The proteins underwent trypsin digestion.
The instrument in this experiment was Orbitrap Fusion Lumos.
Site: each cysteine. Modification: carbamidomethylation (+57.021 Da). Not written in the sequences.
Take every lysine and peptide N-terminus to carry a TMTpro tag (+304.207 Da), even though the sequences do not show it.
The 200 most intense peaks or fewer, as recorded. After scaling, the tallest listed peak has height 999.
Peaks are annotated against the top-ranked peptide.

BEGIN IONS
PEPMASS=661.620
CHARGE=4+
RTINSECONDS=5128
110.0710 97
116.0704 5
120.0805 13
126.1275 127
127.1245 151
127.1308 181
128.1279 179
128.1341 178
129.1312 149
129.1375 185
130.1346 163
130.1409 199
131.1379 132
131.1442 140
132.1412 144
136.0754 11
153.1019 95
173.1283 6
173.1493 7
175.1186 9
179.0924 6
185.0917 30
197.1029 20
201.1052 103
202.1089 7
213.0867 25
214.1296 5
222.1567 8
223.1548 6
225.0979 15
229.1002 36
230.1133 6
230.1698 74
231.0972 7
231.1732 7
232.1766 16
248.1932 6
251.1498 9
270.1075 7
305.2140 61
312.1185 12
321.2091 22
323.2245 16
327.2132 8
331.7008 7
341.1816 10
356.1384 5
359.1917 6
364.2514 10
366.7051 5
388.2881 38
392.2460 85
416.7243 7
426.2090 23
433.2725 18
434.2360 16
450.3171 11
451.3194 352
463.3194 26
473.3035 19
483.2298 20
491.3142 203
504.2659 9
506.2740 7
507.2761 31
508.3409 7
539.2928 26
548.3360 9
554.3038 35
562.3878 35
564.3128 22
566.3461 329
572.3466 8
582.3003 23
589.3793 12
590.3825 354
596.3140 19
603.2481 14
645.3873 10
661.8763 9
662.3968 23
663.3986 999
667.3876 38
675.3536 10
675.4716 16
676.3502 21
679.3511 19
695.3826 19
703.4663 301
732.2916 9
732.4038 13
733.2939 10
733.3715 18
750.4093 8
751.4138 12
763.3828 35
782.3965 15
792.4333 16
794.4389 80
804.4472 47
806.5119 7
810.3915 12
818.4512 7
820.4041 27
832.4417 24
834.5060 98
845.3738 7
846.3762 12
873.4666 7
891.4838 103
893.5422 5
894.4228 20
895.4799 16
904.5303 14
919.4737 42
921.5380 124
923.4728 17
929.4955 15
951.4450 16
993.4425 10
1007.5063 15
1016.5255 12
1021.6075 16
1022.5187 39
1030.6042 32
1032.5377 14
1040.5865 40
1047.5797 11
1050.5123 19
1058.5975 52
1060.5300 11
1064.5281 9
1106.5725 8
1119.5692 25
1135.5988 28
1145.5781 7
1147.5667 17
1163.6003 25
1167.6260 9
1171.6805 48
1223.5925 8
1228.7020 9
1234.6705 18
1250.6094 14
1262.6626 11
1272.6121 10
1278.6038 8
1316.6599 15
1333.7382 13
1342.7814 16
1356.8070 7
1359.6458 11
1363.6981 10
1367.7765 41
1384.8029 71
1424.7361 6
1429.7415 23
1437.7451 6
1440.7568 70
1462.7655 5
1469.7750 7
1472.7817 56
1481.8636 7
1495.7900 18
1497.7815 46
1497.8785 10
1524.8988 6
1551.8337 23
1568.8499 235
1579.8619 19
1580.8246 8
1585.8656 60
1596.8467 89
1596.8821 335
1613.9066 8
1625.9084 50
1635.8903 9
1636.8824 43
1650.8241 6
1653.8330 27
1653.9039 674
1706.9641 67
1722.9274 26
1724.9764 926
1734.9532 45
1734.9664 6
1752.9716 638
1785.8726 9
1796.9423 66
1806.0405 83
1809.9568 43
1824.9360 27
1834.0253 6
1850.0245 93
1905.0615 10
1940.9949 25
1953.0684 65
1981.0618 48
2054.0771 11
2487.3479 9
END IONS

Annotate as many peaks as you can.
110.0710 (H immonium), 126.1275 (reporter), 127.1245 (reporter), 127.1308 (reporter), 128.1279 (reporter), 128.1341 (reporter), 129.1312 (reporter), 129.1375 (reporter), 130.1346 (reporter), 130.1409 (reporter), 131.1379 (reporter), 131.1442 (reporter), 132.1412 (reporter), 185.0917 (int. PD-CO), 197.1029 (int. SH-CO), 201.1052 (int. PM-CO), 202.1089 (int. PM-CO isotope), 213.0867 (int. PD), 214.1296 (int. GR), 223.1548 (int. HL-CO), 225.0979 (int. SH), 229.1002 (int. PM), 251.1498 (int. HL), 270.1075 (int. PDG), 305.2140 (intact tag), 327.2132 (int. LGR), 356.1384 (int. MSH), 364.2514 (a1+), 392.2460 (b1+), 426.2090 (int. GRPD), 451.3194 (y1+), 463.3194 (a2+), 473.3035 (b2-H2O+), 491.3142 (b2+), 548.3360 (y2-H2O+), 562.3878 (a3+), 566.3461 (y2+), 590.3825 (b3+), 645.3873 (y3-H2O+), 663.3986 (y3+), 675.4716 (a4+), 703.4663 (b4+), 751.4138 (y18+++), 794.4389 (y4+), 806.5119 (a5+), 818.4512 (b13-H2O++), 834.5060 (b5+), 891.4838 (y5+), 893.5422 (a6+), 921.5380 (b6+), 1030.6042 (a7+), 1040.5865 (b7-H2O+), 1047.5797 (y7+), 1058.5975 (b7+), 1145.5781 (y8-NH3+), 1171.6805 (b8+), 1228.7020 (b9+), 1356.8070 (a10+), 1367.7765 (b10-NH3+), 1384.8029 (b10+), 1472.7817 (y11+), 1481.8636 (b11+), 1568.8499 (y12-NH3+), 1579.8619 (b12-NH3+), 1585.8656 (y12+), 1596.8821 (b12+), 1625.9084 (a13+), 1635.8903 (b13-H2O+), 1636.8824 (b13-NH3+), 1653.9039 (b13+), 1722.9274 (y13+), 1724.9764 (a14+), 1734.9532 (b14-H2O+), 1752.9716 (b14+), 1809.9568 (y14+), 1850.0245 (b15+), 1940.9949 (y15+), 1953.0684 (a16+), 1981.0618 (b16+), 2054.0771 (y16+)

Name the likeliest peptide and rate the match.
SVVLMSHLGRPDGVPMPDK
Posterior probability: 99%

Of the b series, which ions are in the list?
b1, b2, b3, b4, b5, b6, b7, b8, b9, b10, b11, b12, b13, b14, b15 and b16.

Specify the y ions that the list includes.
y1, y2, y3, y4, y5, y7, y11, y12, y13, y14, y15, y16 and y18.

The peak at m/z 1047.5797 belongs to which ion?
The ion y7+ gives the peak at m/z 1047.5797; it corresponds to the last 7 residues (GVPMPDK), charge 1+.

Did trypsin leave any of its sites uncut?
It has none.